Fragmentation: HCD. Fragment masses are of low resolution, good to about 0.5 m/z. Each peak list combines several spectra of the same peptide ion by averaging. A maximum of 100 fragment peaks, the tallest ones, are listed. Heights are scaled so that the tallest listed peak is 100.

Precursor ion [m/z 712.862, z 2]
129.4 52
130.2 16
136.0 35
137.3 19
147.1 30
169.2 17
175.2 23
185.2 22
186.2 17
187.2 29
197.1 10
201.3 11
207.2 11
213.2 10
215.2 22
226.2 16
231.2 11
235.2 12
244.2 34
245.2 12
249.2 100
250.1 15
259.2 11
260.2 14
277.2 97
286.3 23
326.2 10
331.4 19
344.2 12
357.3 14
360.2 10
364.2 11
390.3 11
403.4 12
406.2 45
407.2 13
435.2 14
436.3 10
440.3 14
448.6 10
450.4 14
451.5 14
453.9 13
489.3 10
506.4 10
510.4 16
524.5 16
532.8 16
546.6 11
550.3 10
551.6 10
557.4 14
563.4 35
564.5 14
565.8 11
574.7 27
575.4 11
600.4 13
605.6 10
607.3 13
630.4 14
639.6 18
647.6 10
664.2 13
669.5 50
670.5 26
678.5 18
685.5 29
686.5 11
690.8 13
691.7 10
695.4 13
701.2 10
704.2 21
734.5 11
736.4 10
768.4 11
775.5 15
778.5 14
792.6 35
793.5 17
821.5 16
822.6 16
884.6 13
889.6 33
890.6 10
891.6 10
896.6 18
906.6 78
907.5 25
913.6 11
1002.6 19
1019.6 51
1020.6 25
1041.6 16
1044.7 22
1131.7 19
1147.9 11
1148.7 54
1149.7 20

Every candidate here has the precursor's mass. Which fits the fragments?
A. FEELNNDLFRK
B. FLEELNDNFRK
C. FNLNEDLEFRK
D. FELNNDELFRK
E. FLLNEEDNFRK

Choice A, FEELNNDLFRK.

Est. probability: 99%
Peak assignments: y1 147.1, a2 249.2, b2-H2O 259.2, b2 277.2, y2-NH3 286.3, b3 406.2, b3+i 407.2, y3 450.4, y4 563.4, y4+i 564.5, y10^2 639.6, y5 678.5, p-H2O^2 704.2, y6-NH3 775.5, y6 792.6, y6+i 793.5, y7-NH3 889.6, y7-NH3+i 890.6, y7 906.6, y7+i 907.5, y8-NH3 1002.6, y8 1019.6, y8+i 1020.6, y9-NH3 1131.7, y9 1148.7, y9+i 1149.7